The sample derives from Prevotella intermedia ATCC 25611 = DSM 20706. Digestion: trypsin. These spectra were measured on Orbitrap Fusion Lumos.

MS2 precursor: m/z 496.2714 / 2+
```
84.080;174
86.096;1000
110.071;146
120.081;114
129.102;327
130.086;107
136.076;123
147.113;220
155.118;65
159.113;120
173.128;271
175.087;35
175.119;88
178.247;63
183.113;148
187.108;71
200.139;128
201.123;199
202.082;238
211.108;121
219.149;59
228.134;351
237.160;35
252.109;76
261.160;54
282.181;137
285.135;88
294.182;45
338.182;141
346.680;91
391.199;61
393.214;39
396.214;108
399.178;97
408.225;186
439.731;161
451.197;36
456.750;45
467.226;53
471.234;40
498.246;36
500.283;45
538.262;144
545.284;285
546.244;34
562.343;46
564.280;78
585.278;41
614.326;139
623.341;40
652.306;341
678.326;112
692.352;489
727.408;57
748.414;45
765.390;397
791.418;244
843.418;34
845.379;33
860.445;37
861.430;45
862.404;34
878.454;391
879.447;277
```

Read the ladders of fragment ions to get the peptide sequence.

The precursor at m/z 496.2714, charge 2+, has a neutral mass of 990.528 Da.

The y ions, taken from the C-terminus, build up from water plus a proton (19.018):
y1 147.113: +128.095 = K
y2 294.182: +147.069 = F
y3 408.225: +114.043 = N
y4 545.284: +137.059 = H
y5 692.352: +147.068 = F
y6 791.418: +99.066 = V
y7 878.454: +87.036 = S
From the last y ion to the whole peptide (MH+): 113.08 = L/I

Record: peptide LSVFHNFK, matched; mass 990.529 Da, calculated. Caveat: nothing in these steps tells L from I.

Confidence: 99%
Labelled peaks: 84.080: imm. K-NH3, 86.096: imm. L/I, 110.071: imm. H, 120.081: imm. F, 129.102: y1-H2O, 130.086: y1-NH3, 147.113: y1, 159.113: int SV-CO, 173.128: a2, 183.113: b2-H2O, 187.108: int SV, 201.123: b2, 252.109: int HN, 282.181: b3-H2O, 285.135: int FH, 294.182: y2, 346.680: y5(2+), 391.199: y3-NH3, 396.214: y6(2+), 399.178: int FHN, 408.225: y3, 439.731: y7(2+), 471.234: int SVFH, 498.246: int VFHN, 545.284: y4, 546.244: int FHNF, 692.352: y5, 791.418: y6, 860.445: y7-H2O, 861.430: y7-NH3, 878.454: y7
Likely co-fragmented peptide: LNLNAEYR/2 at m/z 496.76, with 175.119: y1, 228.134: b2, 338.182: y2, 467.226: y3, 538.262: y4, 652.306: y5, 765.390: y6